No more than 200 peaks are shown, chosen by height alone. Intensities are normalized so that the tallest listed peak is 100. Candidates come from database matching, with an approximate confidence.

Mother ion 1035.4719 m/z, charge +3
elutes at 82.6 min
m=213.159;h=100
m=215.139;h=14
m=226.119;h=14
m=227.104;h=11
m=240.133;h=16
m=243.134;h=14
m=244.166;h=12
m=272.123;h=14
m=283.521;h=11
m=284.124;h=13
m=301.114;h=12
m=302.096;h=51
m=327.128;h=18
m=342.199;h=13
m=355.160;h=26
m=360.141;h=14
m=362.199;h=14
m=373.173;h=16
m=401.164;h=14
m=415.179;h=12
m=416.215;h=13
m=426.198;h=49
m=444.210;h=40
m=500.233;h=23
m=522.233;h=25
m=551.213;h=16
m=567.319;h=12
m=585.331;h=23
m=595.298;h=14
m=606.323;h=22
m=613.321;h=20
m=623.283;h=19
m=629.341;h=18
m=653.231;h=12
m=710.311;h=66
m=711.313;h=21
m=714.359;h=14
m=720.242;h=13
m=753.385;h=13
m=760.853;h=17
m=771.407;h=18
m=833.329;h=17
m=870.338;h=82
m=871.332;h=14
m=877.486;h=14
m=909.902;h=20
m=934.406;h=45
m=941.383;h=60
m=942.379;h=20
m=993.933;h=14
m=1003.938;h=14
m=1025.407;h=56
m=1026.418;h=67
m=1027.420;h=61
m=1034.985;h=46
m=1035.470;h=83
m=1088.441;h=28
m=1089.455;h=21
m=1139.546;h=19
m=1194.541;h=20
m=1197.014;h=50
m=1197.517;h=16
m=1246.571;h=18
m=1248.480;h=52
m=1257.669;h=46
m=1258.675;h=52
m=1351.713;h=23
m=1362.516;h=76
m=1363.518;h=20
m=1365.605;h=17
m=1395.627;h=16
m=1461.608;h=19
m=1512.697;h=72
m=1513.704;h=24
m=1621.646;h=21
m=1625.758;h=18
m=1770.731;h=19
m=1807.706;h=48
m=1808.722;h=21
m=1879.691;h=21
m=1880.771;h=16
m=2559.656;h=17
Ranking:
1. VIEGDVVSALN(+0.98)KAWC(+57.02)VNC(+57.02)FAC(+57.02)STC(+57.02)NTK [moderate]
2. VIEGDVVSALNKAWC(+57.02)VNC(+57.02)FAC(+57.02)STC(+57.02)NTK with an M+1 precursor [very low]
The extra dalton could be deamidation or an isotope peak.
Assigned peaks under the best match:
362.199,y(3)
522.233,y(4)
623.283,y(5)
710.311,y(6)
870.338,y(7)
941.383,y(8)
1088.441,y(9)
1248.480,y(10)
1362.516,y(11)
1461.608,y(12)
1621.646,y(13)
1807.706,y(14)
1003.938,y(16)(2+)
1197.014,y(20)(2+)
213.159,b(2)
342.199,b(3)
613.321,b(6)
595.298,b(6)-H2O
1035.470,precursor(3+)
272.123,internal GDV
302.096,internal EGD
401.164,internal EGDV
415.179,internal IEGD
711.313,y(6) M+1
942.379,y(8) M+1
1197.517,y(20)(2+) M+1
1363.518,y(11) M+1
1808.722,y(14) M+1

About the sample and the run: Sample organism: Homo sapiens. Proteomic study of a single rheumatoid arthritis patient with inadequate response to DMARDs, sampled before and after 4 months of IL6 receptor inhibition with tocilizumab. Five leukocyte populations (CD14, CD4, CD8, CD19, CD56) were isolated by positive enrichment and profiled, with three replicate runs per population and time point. Recorded for this sample: clinical group: rheumatoid arthritis; material: CD56+ NK cells; treatment: tocilizumab; time: 4 months; method: LC-MS/MS Q Exactive. Cleavage enzyme: trypsin. Fragmentation = HCD.